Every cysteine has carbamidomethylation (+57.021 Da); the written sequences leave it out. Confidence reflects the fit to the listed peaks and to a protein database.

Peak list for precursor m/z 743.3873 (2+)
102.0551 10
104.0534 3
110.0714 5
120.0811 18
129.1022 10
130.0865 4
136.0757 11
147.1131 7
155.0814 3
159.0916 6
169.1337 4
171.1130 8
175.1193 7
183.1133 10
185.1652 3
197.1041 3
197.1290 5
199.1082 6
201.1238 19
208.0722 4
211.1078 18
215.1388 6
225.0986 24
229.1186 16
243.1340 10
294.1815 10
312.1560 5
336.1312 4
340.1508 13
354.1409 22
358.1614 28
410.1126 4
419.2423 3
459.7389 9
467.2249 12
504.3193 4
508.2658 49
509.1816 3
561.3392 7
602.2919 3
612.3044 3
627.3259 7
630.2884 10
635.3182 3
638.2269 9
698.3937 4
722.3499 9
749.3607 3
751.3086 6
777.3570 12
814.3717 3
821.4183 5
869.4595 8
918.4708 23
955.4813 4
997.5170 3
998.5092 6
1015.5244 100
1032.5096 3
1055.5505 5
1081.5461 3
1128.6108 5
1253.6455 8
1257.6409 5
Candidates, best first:
* EVELPPVSSEIMR - 99%
PTMs: none; Molecular formula: C64H108N16O22S; Calculated mass: 1484.7545 Da; Bond coverage: 9 of 12; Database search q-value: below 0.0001; Protein match: Uncharacterized protein (DPMN_118691, A0A9D4JRB3); Position in protein: 42-54; Observed mass: 1484.760 Da
Annotation:
175.1193,y_1+
419.2423,y_3+
635.3182,y_5+
722.3499,y_6+
821.4183,y_7+
918.4708,y_8+
459.7389,y_8++
1015.5244,y_9+
508.2658,y_9++
1128.6108,y_10+
1257.6409,y_11+
229.1186,b_2+
358.1614,b_3+
997.5170,y_9-H2O+
211.1078,b_2-H2O+
340.1508,b_3-H2O+
102.0551,a_1+
201.1238,a_2+
169.1337,int PV-CO
197.1290,int PV
215.1388,int EL-CO
243.1340,int EL
294.1815,int PPV
104.0534,imm M

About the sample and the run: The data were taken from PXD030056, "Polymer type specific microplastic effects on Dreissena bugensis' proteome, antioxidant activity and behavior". The sample derives from Dreissena rostriformis bugensis. Conditions of this sample: material: digestive gland. Proteins were subjected to digestion with trypsin. The experiment used Q Exactive HF-X as its mass spectrometer.